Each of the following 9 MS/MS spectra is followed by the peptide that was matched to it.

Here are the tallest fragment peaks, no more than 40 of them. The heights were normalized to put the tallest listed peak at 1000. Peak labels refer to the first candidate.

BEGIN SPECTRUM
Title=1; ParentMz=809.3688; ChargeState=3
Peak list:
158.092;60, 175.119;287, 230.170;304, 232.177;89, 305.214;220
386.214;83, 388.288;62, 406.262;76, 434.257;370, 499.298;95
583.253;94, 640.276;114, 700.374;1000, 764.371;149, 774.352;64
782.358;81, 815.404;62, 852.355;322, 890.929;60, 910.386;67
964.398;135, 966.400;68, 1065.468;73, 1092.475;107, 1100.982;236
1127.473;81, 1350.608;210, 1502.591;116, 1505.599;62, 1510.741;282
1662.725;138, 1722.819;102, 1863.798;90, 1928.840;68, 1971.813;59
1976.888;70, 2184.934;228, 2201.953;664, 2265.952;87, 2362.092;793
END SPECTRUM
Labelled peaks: y_1 175.119; y_6 764.371; b_1 434.257; b_2 583.253; b_3 640.276; b_5 852.355; b_6 966.400; b_8²⁺ 774.352; b_9 1662.725; b_11 1863.798; b_12 1976.888; y_1-NH3 158.092; y_3-CH4SO 386.214; y_4-CH4SO 499.298; y_6-CH4SO 700.374; y_7-CH4SO 815.404; y_8-CH4SO 964.398; y_10-CH4SO 1510.741; y_12-CH4SO 1722.819; y_14-CH4SO 1928.840; a_1 406.262; tag ion 305.214
Top hit: [+304.2071]-EC[+45.9877]GPDNK[+304.2071]C[+45.9877]DSNLQM[+15.9949]R (confidence 0.90)

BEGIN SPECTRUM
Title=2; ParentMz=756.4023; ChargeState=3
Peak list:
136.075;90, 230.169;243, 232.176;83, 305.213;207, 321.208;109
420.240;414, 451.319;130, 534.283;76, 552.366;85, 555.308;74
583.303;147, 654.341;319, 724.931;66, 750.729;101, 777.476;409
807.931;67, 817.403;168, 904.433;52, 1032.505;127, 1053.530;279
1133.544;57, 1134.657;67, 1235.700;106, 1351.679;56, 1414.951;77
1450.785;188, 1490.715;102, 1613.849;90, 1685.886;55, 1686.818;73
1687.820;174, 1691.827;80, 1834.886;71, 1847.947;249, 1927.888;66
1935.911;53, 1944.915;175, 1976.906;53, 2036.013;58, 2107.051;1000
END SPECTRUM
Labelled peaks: y_1 451.319; y_2 552.366; y_5 777.476; y_9 1134.657; y_10 1235.700; y_12 1450.785; y_13 1613.849; y_15 1847.947; b_1 420.240; b_2 583.303; b_3 654.341; b_4 817.403; b_5 904.433; b_7 1133.544; b_11 1490.715; a_2 555.308; prec-NH3³⁺ 750.729; imm. Y 136.075; tag ion 305.213
Top hit: [+304.2071]-DYAYSQTSGGRPGATK[+304.2071] (confidence 0.99)

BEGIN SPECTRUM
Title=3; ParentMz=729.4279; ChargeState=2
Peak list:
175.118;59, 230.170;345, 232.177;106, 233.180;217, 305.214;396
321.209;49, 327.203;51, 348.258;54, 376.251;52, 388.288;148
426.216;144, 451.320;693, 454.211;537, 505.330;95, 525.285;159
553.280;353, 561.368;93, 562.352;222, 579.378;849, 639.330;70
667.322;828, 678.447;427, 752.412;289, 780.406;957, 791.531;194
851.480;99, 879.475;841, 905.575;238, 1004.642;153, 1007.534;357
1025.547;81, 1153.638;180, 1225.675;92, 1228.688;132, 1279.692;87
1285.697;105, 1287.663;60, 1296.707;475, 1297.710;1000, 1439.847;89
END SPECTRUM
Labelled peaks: y_1 451.320; y_2 579.378; y_3 678.447; y_4 791.531; y_5 905.575; y_6 1004.642; b_1 454.211; b_2 553.280; b_3 667.322; b_4 780.406; b_5 879.475; b_6 1007.534; y_2-H2O 561.368; y_2-NH3 562.352; a_1 426.216; a_2 525.285; a_3 639.330; a_4 752.412; a_5 851.480; int VNL 327.203; tag ion 305.214
Top hit: [+304.2071]-C[+45.9877]VNLVQK[+304.2071] (confidence 0.90)

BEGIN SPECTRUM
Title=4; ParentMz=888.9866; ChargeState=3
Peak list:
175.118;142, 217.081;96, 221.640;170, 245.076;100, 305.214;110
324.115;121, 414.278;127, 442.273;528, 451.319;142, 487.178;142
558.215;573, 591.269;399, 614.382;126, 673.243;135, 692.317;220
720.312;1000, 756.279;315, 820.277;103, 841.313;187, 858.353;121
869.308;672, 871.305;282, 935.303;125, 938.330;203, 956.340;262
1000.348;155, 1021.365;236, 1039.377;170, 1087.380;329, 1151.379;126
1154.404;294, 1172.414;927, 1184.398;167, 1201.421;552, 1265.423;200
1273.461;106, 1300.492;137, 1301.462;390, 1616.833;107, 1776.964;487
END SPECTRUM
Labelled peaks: y_1 175.118; y_2 324.115; y_3 487.178; y_4 558.215; y_5 673.243; y_6 820.277; y_7 935.303; y_9 1151.379; y_10 1265.423; b_1 442.273; b_1²⁺ 221.640; b_2 591.269; b_3 720.312; b_4 869.308; b_5 956.340; b_7 1172.414; b_8 1301.462; y_6-CH4SO 756.279; y_7-CH4SO 871.305; y_8-CH4SO 1000.348; y_9-CH4SO 1087.380; y_10-CH4SO 1201.421; y_11-CH4SO 1300.492; b_5-H2O 938.330; b_6-H2O 1039.377; b_7-H2O 1154.404; a_1 414.278; a_3 692.317; a_4 841.313; a_8 1273.461; int TD 217.081; int DE 245.076; tag ion 305.214
Top hit: [+304.2071]-HC[+45.9877]EC[+45.9877]STDEVNSEDM[+15.9949]DAYC[+45.9877]R (confidence 0.90)

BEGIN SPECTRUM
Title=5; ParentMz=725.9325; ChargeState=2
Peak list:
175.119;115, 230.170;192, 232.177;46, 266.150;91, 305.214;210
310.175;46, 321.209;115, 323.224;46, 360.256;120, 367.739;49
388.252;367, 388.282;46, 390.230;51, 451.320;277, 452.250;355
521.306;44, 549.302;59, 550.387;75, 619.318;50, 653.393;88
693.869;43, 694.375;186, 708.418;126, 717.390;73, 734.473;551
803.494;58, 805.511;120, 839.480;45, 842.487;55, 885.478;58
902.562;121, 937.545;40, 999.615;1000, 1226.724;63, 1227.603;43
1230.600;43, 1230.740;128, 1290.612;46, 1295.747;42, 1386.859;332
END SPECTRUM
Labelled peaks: y_1 451.320; y_2 550.387; y_4 734.473; y_4²⁺ 367.739; y_5 805.511; y_6 902.562; y_7 999.615; b_1 452.250; b_2 549.302; b_4 717.390; b_4-CH4SO 653.393; a_2 521.306; int PPA 266.150; tag ion 305.214
Top hit: [+304.2071]-M[+15.9949]PPAPSVK[+304.2071] (confidence 0.99)

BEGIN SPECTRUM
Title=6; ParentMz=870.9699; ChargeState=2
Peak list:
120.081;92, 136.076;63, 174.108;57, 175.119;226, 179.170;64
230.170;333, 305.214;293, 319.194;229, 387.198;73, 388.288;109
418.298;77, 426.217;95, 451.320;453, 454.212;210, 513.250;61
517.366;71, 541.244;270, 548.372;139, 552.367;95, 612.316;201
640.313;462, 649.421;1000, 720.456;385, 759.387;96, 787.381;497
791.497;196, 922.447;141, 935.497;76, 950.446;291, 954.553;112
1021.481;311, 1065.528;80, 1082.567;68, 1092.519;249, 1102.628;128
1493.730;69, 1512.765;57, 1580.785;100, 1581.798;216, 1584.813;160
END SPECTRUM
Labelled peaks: y_1 451.320; y_2 552.367; y_3 649.421; y_4 720.456; y_5 791.497; y_6 954.553; b_1 454.212; b_2 541.244; b_3 640.313; b_4 787.381; b_5 950.446; b_6 1021.481; b_7 1092.519; a_1 426.217; a_2 513.250; a_3 612.316; a_4 759.387; a_5 922.447; imm. F 120.081; imm. Y 136.076; tag ion 305.214
Top hit: [+304.2071]-C[+45.9877]SVFYAAPTK[+304.2071] (confidence 0.90)

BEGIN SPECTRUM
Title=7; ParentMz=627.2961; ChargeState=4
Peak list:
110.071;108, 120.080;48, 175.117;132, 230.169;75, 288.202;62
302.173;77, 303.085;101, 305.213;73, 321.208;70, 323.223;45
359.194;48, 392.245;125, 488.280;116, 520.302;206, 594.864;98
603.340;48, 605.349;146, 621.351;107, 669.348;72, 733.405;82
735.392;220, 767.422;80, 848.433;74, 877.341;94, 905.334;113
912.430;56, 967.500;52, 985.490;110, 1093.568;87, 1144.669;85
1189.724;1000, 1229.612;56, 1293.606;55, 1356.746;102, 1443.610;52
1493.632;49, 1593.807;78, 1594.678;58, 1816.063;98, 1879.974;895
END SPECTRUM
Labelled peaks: y_1 175.117; y_5 669.348; y_7 912.430; y_10 1293.606; b_1 392.245; b_2 520.302; b_3 621.351; b_4 735.392; y_5-CH4SO 605.349; y_6-CH4SO 733.405; y_7-CH4SO 848.433; y_8-CH4SO 985.490; y_10-CH4SO 1229.612; y_12-CH4SO 1493.632; y_13-CH4SO 1594.678; b_3-H2O 603.340; imm. H 110.071; imm. F 120.080; tag ion 305.213
Top hit: [+304.2071]-SQTNLTDC[+45.9877]PFHDQPHLM[+15.9949]R (confidence 0.90)

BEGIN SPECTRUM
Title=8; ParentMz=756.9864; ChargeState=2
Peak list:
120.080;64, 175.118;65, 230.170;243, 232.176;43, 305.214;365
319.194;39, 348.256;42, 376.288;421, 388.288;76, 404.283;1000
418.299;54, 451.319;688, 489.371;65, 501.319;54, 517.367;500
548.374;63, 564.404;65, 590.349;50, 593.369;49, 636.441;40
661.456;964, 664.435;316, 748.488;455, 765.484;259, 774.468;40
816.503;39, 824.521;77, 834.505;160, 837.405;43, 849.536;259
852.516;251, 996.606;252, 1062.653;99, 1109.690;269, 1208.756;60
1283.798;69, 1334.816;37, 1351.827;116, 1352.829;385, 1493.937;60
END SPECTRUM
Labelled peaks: y_1 451.319; y_2 564.404; y_3 661.456; y_4 748.488; y_5 849.536; y_6 996.606; y_7 1109.690; b_1 404.283; b_2 517.367; b_3 664.435; b_4 765.484; b_5 852.516; b_7 1062.653; b_5-H2O 834.505; a_1 376.288; a_2 489.371; a_3 636.441; a_5 824.521; imm. F 120.080; tag ion 305.214
Top hit: [+304.2071]-VIFTSPIK[+304.2071] (confidence 0.99)

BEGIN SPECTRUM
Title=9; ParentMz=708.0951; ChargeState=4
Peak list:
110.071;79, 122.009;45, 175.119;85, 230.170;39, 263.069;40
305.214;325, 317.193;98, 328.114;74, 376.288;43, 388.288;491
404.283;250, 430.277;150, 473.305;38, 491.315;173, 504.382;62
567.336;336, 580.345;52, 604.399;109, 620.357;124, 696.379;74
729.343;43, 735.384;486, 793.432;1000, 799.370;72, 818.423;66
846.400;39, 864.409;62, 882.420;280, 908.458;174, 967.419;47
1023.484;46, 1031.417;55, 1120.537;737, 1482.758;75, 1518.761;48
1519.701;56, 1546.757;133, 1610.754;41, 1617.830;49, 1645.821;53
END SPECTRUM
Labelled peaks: y_1 175.119; y_3 317.193; y_4 430.277; y_5 567.336; y_6 696.379; y_7 793.432; y_8 908.458; y_9 1023.484; y_10 1120.537; b_1 404.283; b_2 491.315; b_3 620.357; b_4 735.384; b_5 882.420; b_6 1031.417; b_8 1610.754; b_2-H2O 473.305; b_5-CH4SO 818.423; b_5-H2O 864.409; b_6-CH4SO 967.419; b_8-CH4SO 1546.757; b_9-CH4SO 1645.821; a_1 376.288; int DM[+15.9949] 263.069; int PDD 328.114; int M[+15.9949]K[+304.2071] 580.345; int C[+45.9877]M[+15.9949]K[+304.2071] 729.343; imm. H 110.071; tag ion 305.214
Top hit: [+304.2071]-VSEDM[+15.9949]C[+45.9877]M[+15.9949]K[+304.2071]VPDDPEHLAAR (confidence 0.90)

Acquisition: Sampled organism(s): Mus musculus. Peptides were generated by digestion with trypsin. MS/MS acquired on Orbitrap Fusion Lumos.